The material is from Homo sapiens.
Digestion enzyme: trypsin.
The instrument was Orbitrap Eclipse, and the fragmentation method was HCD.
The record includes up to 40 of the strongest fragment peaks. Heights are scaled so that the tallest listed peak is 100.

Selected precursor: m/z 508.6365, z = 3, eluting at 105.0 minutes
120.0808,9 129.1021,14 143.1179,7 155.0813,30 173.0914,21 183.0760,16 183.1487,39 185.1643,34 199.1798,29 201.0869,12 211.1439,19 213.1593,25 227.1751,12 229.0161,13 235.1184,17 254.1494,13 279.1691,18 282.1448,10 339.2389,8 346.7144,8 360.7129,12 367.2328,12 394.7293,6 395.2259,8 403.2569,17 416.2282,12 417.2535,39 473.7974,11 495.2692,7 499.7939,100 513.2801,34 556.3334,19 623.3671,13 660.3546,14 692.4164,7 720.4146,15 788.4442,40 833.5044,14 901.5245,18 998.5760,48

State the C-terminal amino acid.
Phenylalanine, symbol F.

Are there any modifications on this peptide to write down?
No, none.

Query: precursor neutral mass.
With 1.00728 as the proton mass, (m/z − 1.00728) × 3 = 1522.888 Da.

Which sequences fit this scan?
EAVILPIKFPHLF
ID confidence: 99%

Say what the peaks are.
279.1691  y2 +LF
416.2282  y3 +H
513.2801  y4 +P
660.3546  y5 +F
788.4442  y6 +K
394.7293  y6 2+
901.5245  y7 +I
998.5760  y8 +P
499.7939  y8 2+
556.3334  y9 2+ +L
201.0869  b2 +EA
623.3671  b6
495.2692  y4-H2O
183.0760  b2-H2O
282.1448  b3-H2O
395.2259  b4-H2O
173.0914  a2
183.1487  internal-LP-CO
185.1643  internal-VI-CO
199.1798  internal-IL-CO
211.1439  internal-LP
213.1593  internal-VI
227.1751  internal-IL
235.1184  internal-PH
339.2389  internal-PIK
720.4146  internal-PIKFPH
120.0808  immonium F

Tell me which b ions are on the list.
b2 and b6.